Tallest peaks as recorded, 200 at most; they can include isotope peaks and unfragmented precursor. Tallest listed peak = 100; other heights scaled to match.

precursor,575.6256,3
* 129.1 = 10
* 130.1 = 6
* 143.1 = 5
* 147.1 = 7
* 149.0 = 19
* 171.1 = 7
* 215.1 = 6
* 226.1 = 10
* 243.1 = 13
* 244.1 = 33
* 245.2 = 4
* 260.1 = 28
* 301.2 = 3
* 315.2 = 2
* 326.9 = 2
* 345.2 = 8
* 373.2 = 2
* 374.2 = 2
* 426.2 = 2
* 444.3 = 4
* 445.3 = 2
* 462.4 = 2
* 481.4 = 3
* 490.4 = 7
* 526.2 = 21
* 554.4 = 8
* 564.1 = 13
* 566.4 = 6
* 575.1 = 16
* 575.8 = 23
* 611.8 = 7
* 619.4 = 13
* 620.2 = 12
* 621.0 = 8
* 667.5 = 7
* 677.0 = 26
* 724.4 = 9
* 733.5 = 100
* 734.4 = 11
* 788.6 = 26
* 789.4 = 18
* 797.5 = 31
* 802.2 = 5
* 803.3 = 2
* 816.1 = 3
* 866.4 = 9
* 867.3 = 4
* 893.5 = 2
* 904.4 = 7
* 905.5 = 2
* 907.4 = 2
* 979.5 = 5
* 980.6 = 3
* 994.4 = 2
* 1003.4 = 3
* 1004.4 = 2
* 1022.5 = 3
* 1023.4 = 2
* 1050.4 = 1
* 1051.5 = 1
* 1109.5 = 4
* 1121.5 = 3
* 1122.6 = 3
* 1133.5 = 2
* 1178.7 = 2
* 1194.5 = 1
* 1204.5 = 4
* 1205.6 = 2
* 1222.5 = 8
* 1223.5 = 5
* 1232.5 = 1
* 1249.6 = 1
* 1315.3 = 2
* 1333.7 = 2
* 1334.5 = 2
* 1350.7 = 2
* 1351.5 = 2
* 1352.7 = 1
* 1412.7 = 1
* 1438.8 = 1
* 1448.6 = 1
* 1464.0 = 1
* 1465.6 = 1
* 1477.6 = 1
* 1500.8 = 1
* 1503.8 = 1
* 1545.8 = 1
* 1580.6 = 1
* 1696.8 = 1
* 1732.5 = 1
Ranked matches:
1) MQLN[Deamidated]EELRHEVTPK: probable
Modifications: deamidation on N4 | Error: -0.8 ppm | Bonds covered: 10 of 13 | Precursor neutral mass: 1723.855 Da
Marked peaks: y12^2+ 733.5 | y2 244.1 | y13^2+ 797.5 | b2 260.1 | y13-H2O^2+ 788.6 | y11^2+ 677.0 | y10^2+ 619.4 | b2-NH3 243.1 | y2-H2O 226.1 | y1-H2O 129.1 | y12-H2O^2+ 724.4 | y7 866.4 | y3 345.2 | y8^2+ 490.4 | y1 147.1 | y8 979.5 | y7 isotope 867.3 | y4 444.3 | y8-H2O^2+ 481.4 | y8 isotope 980.6 | y4-H2O 426.2 | b3 373.2

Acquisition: Proteolysis: trypsin. Instrument = Orbitrap Fusion; fragmentation = HCD. Fragment masses are of low resolution, good to about 0.5 m/z.